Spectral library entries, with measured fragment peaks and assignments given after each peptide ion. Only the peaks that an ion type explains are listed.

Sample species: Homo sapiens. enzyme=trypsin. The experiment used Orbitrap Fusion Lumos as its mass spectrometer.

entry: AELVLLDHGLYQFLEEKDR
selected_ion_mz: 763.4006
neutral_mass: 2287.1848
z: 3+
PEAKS
173.092 (0.437) <a2>, 175.119 (0.466) <y1>, 185.165 (0.253) <LV-CO internal>, 201.086 (1.000) <b2>, 213.161 (0.239) <LV internal>
314.171 (0.789) <b3>, 413.242 (0.220) <b4>, 418.239 (0.214) <y3>, 547.285 (0.328) <y4>, 676.328 (0.369) <y5>
767.884 (0.419) <y12++>, 789.417 (0.347) <y6>, 825.411 (0.263) <y13++>, 936.477 (0.476) <y7>, 938.478 (0.509) <y15++>
1064.543 (0.383) <y8>, 1227.597 (0.470) <y9>, 1397.699 (0.529) <y11>
Conf.: 99%

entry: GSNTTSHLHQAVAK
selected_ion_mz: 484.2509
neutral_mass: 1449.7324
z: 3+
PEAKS
127.050 (0.172) <b2-H2O>, 129.102 (0.606) <y1-H2O>, 130.086 (0.441) <y1-NH3>, 145.061 (0.572) <b2>, 147.113 (0.735) <y1>
188.103 (0.168) <NT-CO internal>, 200.139 (0.178) <y2-H2O>, 202.082 (0.171) <SN internal>, 216.098 (0.205) <NT internal>, 218.150 (0.999) <y2>
317.219 (0.244) <y3>, 327.191 (0.201) <y6++>, 388.256 (0.327) <y4>, 436.233 (0.154) <y12+++>, 452.263 (0.524) <y8++>
495.775 (0.599) <y9++>, 499.290 (0.181) <y5-NH3>, 516.315 (0.455) <y5>, 537.292 (0.150) <y10-H2O++>, 546.302 (1.000) <y10++>
596.826 (0.992) <y11++>, 644.842 (0.259) <y12-H2O++>, 645.336 (0.809) <y12-NH3++>, 653.373 (0.927) <y6>, 653.848 (0.740) <y12++>
654.355 (0.859) <y12++ 13C>, 766.457 (0.576) <y7>
Conf.: 99%